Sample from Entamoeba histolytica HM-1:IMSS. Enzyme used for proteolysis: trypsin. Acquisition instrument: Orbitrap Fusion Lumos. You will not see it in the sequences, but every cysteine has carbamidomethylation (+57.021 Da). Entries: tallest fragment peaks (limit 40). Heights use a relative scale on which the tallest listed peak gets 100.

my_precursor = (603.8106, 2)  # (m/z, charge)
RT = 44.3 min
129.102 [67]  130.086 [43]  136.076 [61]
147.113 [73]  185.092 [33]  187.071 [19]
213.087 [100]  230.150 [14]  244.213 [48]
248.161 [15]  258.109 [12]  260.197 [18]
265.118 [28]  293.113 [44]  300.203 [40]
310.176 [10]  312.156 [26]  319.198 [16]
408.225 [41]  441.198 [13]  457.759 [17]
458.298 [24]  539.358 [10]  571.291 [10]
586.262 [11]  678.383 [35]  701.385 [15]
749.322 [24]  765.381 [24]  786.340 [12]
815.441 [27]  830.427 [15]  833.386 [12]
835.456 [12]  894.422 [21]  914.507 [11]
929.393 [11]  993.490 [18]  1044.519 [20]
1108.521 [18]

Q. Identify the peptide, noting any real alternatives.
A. YEVHGYPTLK
Conf.: 99%
Lower-ranked matches: none in contention

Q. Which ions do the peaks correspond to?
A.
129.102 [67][y1-H2O]  130.086 [43][y1-NH3]  136.076 [61][Imm-Y]
147.113 [73][y1]  185.092 [33][n/a]  187.071 [19][n/a]
213.087 [100][n/a]  230.150 [14][n/a]  244.213 [48][n/a]
248.161 [15][n/a]  258.109 [12][n/a]  260.197 [18][y2]
265.118 [28][a2]  293.113 [44][b2]  300.203 [40][n/a]
310.176 [10][n/a]  312.156 [26][n/a]  319.198 [16][n/a]
408.225 [41][y7++]  441.198 [13][n/a]  457.759 [17][y8++]
458.298 [24][y4]  539.358 [10][n/a]  571.291 [10][n/a]
586.262 [11][b5]  678.383 [35][y6]  701.385 [15][n/a]
749.322 [24][b6]  765.381 [24][n/a]  786.340 [12][n/a]
815.441 [27][y7]  830.427 [15][n/a]  833.386 [12][n/a]
835.456 [12][n/a]  894.422 [21][n/a]  914.507 [11][y8]
929.393 [11][n/a]  993.490 [18][n/a]  1044.519 [20][n/a]
1108.521 [18][n/a]

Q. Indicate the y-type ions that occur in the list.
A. y1, y2, y4, y6, y7 and y8.

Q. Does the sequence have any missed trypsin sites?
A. None present.

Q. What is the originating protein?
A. protein disulfide-isomerase (EHI_071590, C4MB38), residues 231 to 240.